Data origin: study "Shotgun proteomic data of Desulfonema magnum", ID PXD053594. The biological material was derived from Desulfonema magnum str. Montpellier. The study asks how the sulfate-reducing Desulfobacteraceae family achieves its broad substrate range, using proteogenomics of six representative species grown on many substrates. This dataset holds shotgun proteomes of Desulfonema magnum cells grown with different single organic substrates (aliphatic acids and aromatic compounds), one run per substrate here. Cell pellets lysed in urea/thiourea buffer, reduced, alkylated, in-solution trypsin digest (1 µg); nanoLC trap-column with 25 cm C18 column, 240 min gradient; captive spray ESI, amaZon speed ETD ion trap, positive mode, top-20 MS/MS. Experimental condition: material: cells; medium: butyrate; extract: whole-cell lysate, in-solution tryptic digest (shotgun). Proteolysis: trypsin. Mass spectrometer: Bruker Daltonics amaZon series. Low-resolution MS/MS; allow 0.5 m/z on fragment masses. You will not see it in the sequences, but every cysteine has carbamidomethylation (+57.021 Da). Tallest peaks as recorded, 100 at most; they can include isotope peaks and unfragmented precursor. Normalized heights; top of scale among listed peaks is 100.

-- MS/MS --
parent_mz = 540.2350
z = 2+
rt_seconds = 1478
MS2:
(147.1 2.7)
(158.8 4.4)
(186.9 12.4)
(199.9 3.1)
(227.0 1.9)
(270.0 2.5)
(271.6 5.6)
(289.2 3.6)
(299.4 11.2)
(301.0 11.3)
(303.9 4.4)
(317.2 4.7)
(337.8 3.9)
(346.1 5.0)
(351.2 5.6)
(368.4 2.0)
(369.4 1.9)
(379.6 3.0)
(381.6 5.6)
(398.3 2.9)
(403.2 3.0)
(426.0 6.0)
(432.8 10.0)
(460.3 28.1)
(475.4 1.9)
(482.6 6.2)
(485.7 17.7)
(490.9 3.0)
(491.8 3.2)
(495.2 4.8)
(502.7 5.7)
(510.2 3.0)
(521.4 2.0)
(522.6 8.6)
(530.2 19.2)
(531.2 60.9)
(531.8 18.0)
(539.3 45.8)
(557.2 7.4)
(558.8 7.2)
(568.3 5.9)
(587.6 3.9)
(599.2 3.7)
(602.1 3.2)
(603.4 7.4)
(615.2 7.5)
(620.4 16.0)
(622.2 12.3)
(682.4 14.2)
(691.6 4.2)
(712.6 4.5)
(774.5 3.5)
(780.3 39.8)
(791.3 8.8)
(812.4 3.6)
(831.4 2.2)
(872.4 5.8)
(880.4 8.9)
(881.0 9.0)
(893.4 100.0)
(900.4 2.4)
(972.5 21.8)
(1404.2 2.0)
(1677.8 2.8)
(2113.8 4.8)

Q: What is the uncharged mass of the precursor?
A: 1078.455 Da, obtained as 2 × (m/z − 1.00728).

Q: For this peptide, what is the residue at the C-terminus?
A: Arginine (R)

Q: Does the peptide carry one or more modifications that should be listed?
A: No, none to report.

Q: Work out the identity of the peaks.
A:
y3 +GGR: 289.2
y4 +G: 346.1
y5 +G: 403.2
y8 +CCG: 780.3
y9 +L: 893.4
b2 +DA: 186.9
b8: 791.3
b4 or y6: 460.3
y7 or b5: 620.4
parent-H2O²⁺: 531.2

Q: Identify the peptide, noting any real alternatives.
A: DALCCGGGGGR (secure, 99%)

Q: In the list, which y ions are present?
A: y3, y4, y5, y8 and y9.